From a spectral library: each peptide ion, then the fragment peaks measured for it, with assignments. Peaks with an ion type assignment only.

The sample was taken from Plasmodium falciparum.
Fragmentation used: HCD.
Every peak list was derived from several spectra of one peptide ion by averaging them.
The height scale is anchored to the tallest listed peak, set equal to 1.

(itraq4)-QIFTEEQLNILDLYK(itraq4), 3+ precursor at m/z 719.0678
101.071|0.118 (immonium Q),
102.055|0.166 (immonium E),
136.076|0.472 (immonium Y),
145.109|0.198 (cleaved tag),
200.140|0.128 (int(LN-CO)),
201.124|0.149 (int(LD-CO)),
228.135|0.213 (int(LN)),
229.119|0.144 (int(LD)),
273.168|0.113 (b1),
291.216|1.000 (y1),
386.254|0.185 (b2),
454.279|0.495 (y2),
533.321|0.209 (b3),
567.364|0.314 (y3),
616.361|0.108 (b4-H2O),
634.372|0.131 (b4),
682.393|0.302 (y4),
763.415|0.290 (b5),
795.477|0.331 (y5),
1020.515|0.202 (b7)
P(correct): 99%

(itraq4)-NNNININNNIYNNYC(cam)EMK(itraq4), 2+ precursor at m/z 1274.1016
136.074|0.234 (immonium Y),
145.107|0.315 (cleaved tag),
228.132|0.139 (int(NI)),
229.091|0.313 (int(NN)),
259.151|0.248 (b1),
291.213|0.895 (y1),
342.175|0.123 (int(NNI)),
373.193|0.175 (b2),
422.253|0.397 (y2),
456.214|0.102 (int(NNIN)),
459.239|0.202 (a3),
487.235|1.000 (b3),
533.282|0.096 (y3-H2O),
551.294|0.122 (y3),
697.334|0.143 (b5-NH3),
711.326|0.288 (y4),
714.362|0.661 (b5),
715.356|0.290 (b5 isotope),
874.388|0.231 (y5),
988.429|0.156 (y6),
1102.469|0.122 (y7),
1265.542|0.168 (y8)
P(correct): 99%

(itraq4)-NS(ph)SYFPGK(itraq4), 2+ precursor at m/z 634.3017
136.075|0.026 (immonium Y),
145.109|0.049 (cleaved tag),
259.152|0.030 (b1),
291.214|0.116 (y1),
328.173|0.048 (b2-H3PO4),
348.237|0.057 (y2),
415.206|0.023 (b3-H3PO4),
445.289|0.623 (y3),
578.269|0.050 (b4-H3PO4),
585.313|1.000 (precursor-H3PO4^2+),
592.357|0.166 (y4),
625.296|0.018 (precursor-H2O^2+),
658.235|0.028 (b4-H2O),
725.339|0.049 (b5-H3PO4),
755.424|0.032 (y5),
823.317|0.051 (b5),
842.451|0.052 (y6),
911.472|0.044 (y7-H3PO4)
P(correct): 98%

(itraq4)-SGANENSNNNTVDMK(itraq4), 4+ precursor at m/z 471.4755
102.055|0.140 (immonium E),
145.109|0.127 (cleaved tag),
184.072|0.068 (int(NS-H2O)),
202.083|0.070 (int(NS)),
216.099|0.054 (int(NT)),
229.094|0.073 (int(NN)),
232.141|0.051 (b1),
289.164|0.119 (b2),
291.216|0.714 (y1),
332.207|0.123 (a3),
360.202|0.407 (b3),
422.257|1.000 (y2),
474.245|0.507 (b4),
537.285|0.728 (y3),
575.294|0.059 (a5),
603.289|0.276 (b5),
636.354|0.114 (y4),
717.332|0.109 (b6)
P(correct): 99%

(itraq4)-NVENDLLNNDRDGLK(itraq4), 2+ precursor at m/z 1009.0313
145.108|0.535 (cleaved tag),
259.153|0.447 (b1),
291.216|1.000 (y1),
358.222|0.292 (b2),
461.321|0.723 (y3),
601.310|0.190 (b4),
716.335|0.625 (b5),
732.449|0.352 (y5),
829.420|0.218 (b6),
1000.029|0.513 (precursor-H2O^2+),
1000.523|0.761 (precursor-NH3^2+),
1301.735|0.264 (y10)
P(correct): 99%